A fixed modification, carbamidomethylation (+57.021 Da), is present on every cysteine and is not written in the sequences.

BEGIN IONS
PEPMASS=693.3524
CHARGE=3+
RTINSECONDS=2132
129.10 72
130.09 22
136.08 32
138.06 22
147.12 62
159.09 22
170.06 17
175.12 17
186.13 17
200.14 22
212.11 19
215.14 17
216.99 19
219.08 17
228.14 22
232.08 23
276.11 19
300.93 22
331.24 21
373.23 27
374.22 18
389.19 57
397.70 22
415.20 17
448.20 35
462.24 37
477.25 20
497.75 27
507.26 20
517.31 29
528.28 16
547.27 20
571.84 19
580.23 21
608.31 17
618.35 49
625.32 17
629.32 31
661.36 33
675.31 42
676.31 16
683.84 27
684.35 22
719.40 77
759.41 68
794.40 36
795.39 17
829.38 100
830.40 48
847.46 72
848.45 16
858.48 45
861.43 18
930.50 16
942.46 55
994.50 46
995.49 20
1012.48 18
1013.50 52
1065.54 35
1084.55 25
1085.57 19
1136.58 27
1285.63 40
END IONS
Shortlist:
1. AKENADAEIAAM(+15.99)QTTGEAIK: secure
Modified residues: oxidation on M12; Monoisotopic mass: 2076.9997 Da; Precursor mass error: +17.1 ppm; Bonds covered: 11 of 19; Protein match: Serine--tRNA ligase (serS, A0A1D2L135); Residues: 65-84; Species: Brochothrix thermosphacta; Measured neutral mass: 2077.035 Da; Stretches of unproven order: A1-K2, E3-E8, G16-E17, A18-I19
Labelled peaks: 829.38 b8; 719.40 y7; 129.10 y1-H2O; 847.46 y8; 147.12 y1; 942.46 b9; 1013.50 b10; 618.35 y6; 994.50 y9; 1065.54 y10; 517.31 y5; 497.75 y9(2+); 1136.58 y11; 1084.55 b11; 130.09 y1-NH3; 200.14 b2; 331.24 y3; 995.49 b10-H2O; 507.26 b10(2+); 415.20 b8(2+); 930.50 y9-CH4SO

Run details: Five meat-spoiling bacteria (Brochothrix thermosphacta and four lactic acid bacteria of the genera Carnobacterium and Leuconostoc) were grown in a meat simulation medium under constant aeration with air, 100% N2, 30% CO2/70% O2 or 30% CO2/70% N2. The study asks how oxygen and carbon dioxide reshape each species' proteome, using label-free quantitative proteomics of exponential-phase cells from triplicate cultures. Conditions of this sample: material: bacterial cells; medium: meat simulation medium; time: exponential growth phase. The protein sample was treated with trypsin for digestion. These are HCD spectra acquired on Q Exactive HF-X.